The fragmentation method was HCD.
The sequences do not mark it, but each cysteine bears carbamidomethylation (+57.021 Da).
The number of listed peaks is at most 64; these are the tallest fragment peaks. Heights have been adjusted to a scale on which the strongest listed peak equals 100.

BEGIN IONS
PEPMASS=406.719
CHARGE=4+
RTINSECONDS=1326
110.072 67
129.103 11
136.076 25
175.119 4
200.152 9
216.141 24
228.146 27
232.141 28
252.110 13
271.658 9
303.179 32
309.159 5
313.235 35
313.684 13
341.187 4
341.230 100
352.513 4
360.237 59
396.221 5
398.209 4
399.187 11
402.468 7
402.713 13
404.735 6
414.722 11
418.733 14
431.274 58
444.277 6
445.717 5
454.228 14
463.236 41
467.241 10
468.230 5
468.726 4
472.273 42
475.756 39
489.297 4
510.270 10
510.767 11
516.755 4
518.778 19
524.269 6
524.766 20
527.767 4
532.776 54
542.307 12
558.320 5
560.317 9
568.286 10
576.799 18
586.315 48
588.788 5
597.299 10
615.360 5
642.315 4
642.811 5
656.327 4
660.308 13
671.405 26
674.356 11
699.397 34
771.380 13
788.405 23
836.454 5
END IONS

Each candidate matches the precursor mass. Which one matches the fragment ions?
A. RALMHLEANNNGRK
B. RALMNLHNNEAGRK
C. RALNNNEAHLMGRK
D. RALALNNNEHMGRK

Choose B, RALMNLHNNEAGRK. Match counts for b and y ions: 7 for A, 20 for B, 5 for C and 4 for D.

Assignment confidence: confident
Explained peaks:
110.07	imm(H)
129.10	y1-H2O
200.15	a2
216.14	y4++
228.15	b2
252.11	int(HN)
271.66	y5-H2O++
309.16	y8+++
313.24	a3
341.23	b3
360.24	y3
418.73	b7++
431.27	y4
444.28	a4
454.23	y8-H2O++
463.24	y8++
467.24	b8-NH3++
472.27	b4
475.76	b8++
510.77	y9-H2O++
532.78	b9++
542.31	y5-H2O
558.32	a5
560.32	y5
568.29	y10-NH3++
576.80	y10++
586.32	b5
588.79	b10-NH3++
597.30	b10++
642.32	y11++
642.81	y11++ iso1
671.41	a6
674.36	y6
699.40	b6
771.38	y7-NH3
788.41	y7
836.45	b7